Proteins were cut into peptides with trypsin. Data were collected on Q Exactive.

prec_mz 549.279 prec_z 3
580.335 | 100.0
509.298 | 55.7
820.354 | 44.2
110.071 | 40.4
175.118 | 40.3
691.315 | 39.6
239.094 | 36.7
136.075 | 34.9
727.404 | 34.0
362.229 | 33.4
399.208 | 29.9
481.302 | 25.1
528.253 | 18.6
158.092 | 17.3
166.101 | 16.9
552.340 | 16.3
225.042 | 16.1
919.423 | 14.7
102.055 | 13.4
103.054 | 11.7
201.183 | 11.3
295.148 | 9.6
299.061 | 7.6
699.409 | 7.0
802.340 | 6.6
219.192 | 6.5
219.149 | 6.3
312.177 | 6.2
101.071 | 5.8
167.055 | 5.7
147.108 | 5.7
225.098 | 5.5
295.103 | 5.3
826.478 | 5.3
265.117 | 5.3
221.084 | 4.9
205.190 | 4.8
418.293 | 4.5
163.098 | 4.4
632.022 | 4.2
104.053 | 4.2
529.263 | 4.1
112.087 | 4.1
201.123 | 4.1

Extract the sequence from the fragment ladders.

Precursor m/z 549.279, charge 3+, neutral mass 1644.815 Da.

y ions in order from the C-terminus, measured from water plus a proton (19.018):
y1 175.118: +156.100 = R
y2 312.177: +137.059 = H
y3 399.208: +87.031 = S
y4 528.253: +129.045 = E
y5 691.315: +163.062 = Y
y6 820.354: +129.039 = E
y7 919.423: +99.069 = V
The whole peptide (MH+) lies 726.40 above the last y ion, matching residues left unassigned

b-ion series, N-terminus onward, starting at 1.007 (a proton):
b1 362.229: +361.222 = G with the terminal +304.21
b2 509.298: +147.069 = F
b3 580.335: +71.037 = A
b4 727.404: +147.069 = F
b5 826.478: +99.074 = V

The peptide matched here is [iTRAQ8plex]-GFAFVEYESHR; its mass is calculated as 1644.820 Da.

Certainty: 99%
Identified fragments: 102.055 is E immonium | 110.071 is H immonium | 112.087 is R-NH3 immonium | 136.075 is Y immonium | 158.092 is y1-NH3 | 175.118 is y1 | 225.098 is int SH | 295.148 is y2-NH3 | 312.177 is y2 | 362.229 is b1 | 399.208 is y3 | 481.302 is a2 | 509.298 is b2 | 528.253 is y4 | 552.340 is a3 | 580.335 is b3 | 691.315 is y5 | 699.409 is a4 | 727.404 is b4 | 802.340 is y6-H2O | 820.354 is y6 | 826.478 is b5 | 919.423 is y7